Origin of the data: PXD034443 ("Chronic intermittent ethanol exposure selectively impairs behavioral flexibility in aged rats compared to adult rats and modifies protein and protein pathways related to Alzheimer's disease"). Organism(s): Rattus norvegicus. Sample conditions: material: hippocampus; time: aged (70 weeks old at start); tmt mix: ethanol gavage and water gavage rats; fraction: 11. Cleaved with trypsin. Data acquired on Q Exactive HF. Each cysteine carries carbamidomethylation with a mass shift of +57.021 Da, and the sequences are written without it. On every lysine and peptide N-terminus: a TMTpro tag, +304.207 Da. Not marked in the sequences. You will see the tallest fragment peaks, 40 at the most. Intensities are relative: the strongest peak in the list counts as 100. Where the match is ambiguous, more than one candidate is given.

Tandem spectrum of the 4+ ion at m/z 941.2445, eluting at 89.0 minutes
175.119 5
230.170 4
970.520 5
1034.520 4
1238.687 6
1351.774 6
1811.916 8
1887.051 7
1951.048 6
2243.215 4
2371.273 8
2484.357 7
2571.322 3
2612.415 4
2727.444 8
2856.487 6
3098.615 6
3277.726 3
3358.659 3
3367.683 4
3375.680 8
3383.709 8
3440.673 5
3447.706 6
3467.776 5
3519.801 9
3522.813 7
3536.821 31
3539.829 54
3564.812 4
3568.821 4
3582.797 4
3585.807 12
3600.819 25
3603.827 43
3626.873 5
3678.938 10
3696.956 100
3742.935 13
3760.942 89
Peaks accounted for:
mz,ion
175.119,y1
970.520,y8-CH4SO
1034.520,y8
1238.687,b5
1351.774,b6
1811.916,b10
1887.051,y13-CH4SO
1951.048,y13
Likeliest peptide: DKEQELSEEDKQLQDELEM(ox)LVER
Confidence: 0.60
Observed mass: 3760.949 Da